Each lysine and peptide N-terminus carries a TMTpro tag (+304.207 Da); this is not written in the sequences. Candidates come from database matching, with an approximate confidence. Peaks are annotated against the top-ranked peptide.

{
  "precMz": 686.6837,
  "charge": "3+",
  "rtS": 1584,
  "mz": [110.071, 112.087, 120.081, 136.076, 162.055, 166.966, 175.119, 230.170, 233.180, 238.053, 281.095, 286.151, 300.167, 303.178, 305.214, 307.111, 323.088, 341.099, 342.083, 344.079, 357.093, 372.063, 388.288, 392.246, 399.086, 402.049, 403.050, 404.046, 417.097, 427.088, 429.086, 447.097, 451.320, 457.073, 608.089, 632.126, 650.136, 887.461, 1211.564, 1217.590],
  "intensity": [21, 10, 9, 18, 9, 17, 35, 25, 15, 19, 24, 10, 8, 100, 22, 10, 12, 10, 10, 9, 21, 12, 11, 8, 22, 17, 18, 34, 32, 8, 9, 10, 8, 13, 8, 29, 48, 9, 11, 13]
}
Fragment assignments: y1 at 175.119, y2 at 303.178, b1 at 392.246, y2-NH3 at 286.151, immonium R-NH3 at 112.087, immonium Y at 136.076, cleaved tag at 305.214
Likeliest peptide: SM(ox)VEKMM(ox)YDQR
Match confidence: very low, 35%
Alternative assignments: SMVEKM(ox)M(ox)YDQR (very low, 30%); SM(ox)VEKM(ox)MYDQR (very low, 25%)
Too few site-determining ions to place the modification firmly.
Organism: Homo sapiens
Observed mass: 2057.029 Da

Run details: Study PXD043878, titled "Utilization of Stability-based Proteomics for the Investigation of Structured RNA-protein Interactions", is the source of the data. The sample originates from Homo sapiens. The sample: strain: LNCaP; material: nuclear lysate. Digestion: trypsin. Spectra were acquired by HCD fragmentation; the instrument was Orbitrap Exploris 480.